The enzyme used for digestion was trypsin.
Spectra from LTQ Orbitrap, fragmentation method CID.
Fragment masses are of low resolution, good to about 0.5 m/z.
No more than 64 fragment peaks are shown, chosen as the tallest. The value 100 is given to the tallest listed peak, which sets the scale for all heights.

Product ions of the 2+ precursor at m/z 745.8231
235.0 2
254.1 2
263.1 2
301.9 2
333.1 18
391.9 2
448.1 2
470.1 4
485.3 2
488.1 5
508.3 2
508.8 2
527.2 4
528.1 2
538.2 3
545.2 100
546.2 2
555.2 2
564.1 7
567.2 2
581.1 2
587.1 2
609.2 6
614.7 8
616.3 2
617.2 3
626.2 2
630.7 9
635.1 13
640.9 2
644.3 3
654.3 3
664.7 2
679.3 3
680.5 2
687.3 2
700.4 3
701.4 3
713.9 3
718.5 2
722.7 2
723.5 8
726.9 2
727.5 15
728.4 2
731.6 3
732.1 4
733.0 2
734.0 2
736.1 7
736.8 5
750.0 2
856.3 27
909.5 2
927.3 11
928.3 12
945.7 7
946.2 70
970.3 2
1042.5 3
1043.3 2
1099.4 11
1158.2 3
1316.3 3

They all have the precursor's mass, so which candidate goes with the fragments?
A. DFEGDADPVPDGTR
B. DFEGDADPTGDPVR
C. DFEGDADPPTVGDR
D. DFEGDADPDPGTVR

A fits best. Matched b and y ions: 17 for A, 12 for B, 12 for C and 12 for D.

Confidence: 0.99
Annotation: 333.1 is y3+, 448.1 is y4+, 545.2 is y5+, 644.3 is y6+, 856.3 is y8+, 927.3 is y9+, 1042.5 is y10+, 1099.4 is y11+, 614.7 is y12++, 391.9 is b3+, 564.1 is b5+, 635.1 is b6+, 946.2 is b9+, 1158.2 is b11+, 1316.3 is b13+, 527.2 is y5-H2O+, 626.2 is y6-H2O+, 617.2 is b6-H2O+, 732.1 is b7-H2O+, 928.3 is b9-H2O+, 235.0 is a2+, 736.8 is parent-H2O++, 733.0 is b7-H2O+ 13C